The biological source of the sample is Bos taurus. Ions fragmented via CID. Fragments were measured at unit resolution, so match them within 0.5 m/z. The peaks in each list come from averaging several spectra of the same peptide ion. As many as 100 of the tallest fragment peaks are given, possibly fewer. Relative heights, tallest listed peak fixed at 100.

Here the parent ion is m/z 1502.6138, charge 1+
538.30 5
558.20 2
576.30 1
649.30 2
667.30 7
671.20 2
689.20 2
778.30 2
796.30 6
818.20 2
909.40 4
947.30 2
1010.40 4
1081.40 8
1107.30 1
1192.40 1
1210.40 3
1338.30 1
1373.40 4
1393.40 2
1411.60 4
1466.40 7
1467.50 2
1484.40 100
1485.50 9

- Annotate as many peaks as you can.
  1484.40 = prec-H2O+; 1081.40 = y9+; 796.30 = y6+; 1010.40 = y8+; 909.40 = y7+; 1210.40 = y10+

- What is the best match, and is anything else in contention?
  EYEATLEEC(cam)C(cam)AK
P(correct): 0.99

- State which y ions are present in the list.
  y6, y7, y8, y9 and y10.

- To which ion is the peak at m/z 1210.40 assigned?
  What appears at m/z 1210.40 is y10+, namely the last 10 residues (EATLEECCAK), charge 1+.